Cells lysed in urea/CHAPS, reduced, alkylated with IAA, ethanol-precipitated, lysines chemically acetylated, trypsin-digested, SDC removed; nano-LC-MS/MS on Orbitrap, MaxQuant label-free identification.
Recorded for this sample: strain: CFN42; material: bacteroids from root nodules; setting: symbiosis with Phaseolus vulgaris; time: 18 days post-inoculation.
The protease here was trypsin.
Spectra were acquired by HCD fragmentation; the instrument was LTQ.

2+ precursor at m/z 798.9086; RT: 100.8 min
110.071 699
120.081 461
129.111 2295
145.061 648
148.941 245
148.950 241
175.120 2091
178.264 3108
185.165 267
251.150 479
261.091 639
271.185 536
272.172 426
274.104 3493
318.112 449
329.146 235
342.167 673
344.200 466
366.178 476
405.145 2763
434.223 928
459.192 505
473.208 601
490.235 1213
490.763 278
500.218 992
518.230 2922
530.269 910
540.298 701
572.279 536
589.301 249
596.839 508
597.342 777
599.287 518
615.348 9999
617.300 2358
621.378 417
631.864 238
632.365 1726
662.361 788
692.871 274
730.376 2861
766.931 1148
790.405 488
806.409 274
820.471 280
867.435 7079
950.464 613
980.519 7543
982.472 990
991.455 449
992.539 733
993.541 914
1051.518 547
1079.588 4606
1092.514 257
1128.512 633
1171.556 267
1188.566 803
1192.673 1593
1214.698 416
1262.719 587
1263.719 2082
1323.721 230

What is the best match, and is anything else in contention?
SGEMLVIHDPTLER, probability 0.99

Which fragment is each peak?
m/z 175.120: y1
m/z 615.348: y5
m/z 980.519: y8
m/z 490.763: y8 2+
m/z 1079.588: y9
m/z 540.298: y9 2+
m/z 1192.673: y10
m/z 596.839: y10 2+
m/z 1323.721: y11
m/z 662.361: y11 2+
m/z 145.061: b2
m/z 274.104: b3
m/z 405.145: b4
m/z 518.230: b5
m/z 617.300: b6
m/z 730.376: b7
m/z 867.435: b8
m/z 434.223: b8 2+
m/z 982.472: b9
m/z 597.342: y5-H2O
m/z 500.218: b5-H2O
m/z 599.287: b6-H2O
m/z 490.235: a5
m/z 589.301: a6
m/z 251.150: internal IH
m/z 261.091: internal EM
m/z 318.112: internal GEM
m/z 344.200: internal MLV
m/z 366.178: internal IHD
m/z 110.071: H immonium

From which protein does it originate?
Glycerophosphoryl diester phosphodiesterase protein (glpQ, Q2K6L7), residues 42 to 55.

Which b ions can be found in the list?
b2, b3, b4, b5, b6, b7, b8 and b9.

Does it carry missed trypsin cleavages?
No missed cleavages.

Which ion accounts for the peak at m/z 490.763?
The peak at m/z 490.763 is y8 2+: the last 8 residues (IHDPTLER), charge 2+.